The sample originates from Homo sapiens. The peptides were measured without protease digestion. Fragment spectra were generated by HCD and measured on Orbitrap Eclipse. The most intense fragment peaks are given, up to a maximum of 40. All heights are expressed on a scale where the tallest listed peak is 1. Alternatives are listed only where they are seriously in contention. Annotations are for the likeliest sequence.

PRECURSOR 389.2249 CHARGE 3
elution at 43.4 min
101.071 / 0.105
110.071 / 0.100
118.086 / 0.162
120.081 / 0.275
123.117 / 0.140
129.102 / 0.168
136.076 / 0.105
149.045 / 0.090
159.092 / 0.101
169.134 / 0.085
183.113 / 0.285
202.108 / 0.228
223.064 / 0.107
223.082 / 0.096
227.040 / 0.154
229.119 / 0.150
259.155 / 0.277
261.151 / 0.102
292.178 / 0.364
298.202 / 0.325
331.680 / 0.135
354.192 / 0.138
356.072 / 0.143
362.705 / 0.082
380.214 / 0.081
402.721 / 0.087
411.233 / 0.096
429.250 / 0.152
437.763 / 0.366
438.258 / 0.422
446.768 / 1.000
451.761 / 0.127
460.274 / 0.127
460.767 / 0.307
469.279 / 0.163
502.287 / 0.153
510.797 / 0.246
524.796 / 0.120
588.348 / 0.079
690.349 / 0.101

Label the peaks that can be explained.
118.086	y1
362.705	b5^2+
411.233	b6^2+
460.767	b7^2+
524.796	b8^2+
229.119	y2-17
510.797	y8-17^2+
261.151	b4-17^2+
354.192	b5-17^2+
402.721	b6-17^2+
451.761	b7-18^2+
101.071	a1
159.092	Imm-W

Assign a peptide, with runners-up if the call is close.
QPRRWPVQV (very strong)

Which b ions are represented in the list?
b5, b6, b7 and b8.

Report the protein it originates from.
ADP-ribosylation factor-like protein 6-interacting protein 6 (ARL6IP6, Q8N6S5), residues 100 to 108.